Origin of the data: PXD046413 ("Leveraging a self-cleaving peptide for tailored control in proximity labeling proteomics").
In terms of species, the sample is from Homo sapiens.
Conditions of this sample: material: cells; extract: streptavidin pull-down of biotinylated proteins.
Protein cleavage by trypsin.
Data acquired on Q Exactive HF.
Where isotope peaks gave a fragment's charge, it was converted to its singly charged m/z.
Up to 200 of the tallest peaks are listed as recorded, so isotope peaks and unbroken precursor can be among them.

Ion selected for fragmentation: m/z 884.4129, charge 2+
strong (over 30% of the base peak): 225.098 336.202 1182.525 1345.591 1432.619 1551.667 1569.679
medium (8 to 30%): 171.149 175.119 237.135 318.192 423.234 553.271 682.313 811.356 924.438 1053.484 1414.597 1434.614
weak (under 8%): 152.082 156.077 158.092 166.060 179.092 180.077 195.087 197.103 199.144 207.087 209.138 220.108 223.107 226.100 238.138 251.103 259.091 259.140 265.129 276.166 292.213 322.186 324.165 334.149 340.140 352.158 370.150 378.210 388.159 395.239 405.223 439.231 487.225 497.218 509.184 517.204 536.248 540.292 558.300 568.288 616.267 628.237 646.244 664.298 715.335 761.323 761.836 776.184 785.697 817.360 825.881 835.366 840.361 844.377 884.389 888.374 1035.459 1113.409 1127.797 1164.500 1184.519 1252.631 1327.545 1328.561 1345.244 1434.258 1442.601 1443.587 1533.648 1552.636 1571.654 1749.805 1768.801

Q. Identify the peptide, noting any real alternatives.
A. VVHSYEELEENYTR
Probability correct: 99%

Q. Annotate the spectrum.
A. y1-NH3 (158.092), a2 (171.149), y1 (175.119), HS-CO internal (197.103), b2 (199.144), HS-H2O internal (207.087), VH-CO internal (209.138), SY-CO internal (223.107), HS internal (225.098), HS internal iso1 (226.100), VH internal (237.135), VH internal iso1 (238.138), SY internal (251.103), EE internal (259.091), y2-NH3 (259.140), y2 (276.166), b3-H2O (318.192), VHS internal (324.165), b3 (336.202), HSY-H2O internal (370.150), HSY internal (388.159), a4 (395.239), b4-H2O (405.223), b4 (423.234), y3 (439.231), SYEE internal (509.184), HSYE internal (517.204), y4-NH3 (536.248), y4 (553.271), b5-H2O (568.288), y5-H2O (664.298), y5 (682.313), b6 (715.335), y6 (811.356), b7 (844.377), y7 (924.438), y8 (1053.484), y9 (1182.525), y10 (1345.591), y11-H2O (1414.597), y11 (1432.619), y12-H2O (1551.667), y12 (1569.679)

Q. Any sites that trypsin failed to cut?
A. No missed sites.

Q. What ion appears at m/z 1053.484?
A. m/z 1053.484 is labelled y8, which refers to the last 8 residues (ELEENYTR), charge 1+.

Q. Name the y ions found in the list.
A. y1, y2, y3, y4, y5, y6, y7, y8, y9, y10, y11 and y12.

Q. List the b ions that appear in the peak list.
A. b2, b3, b4, b6 and b7.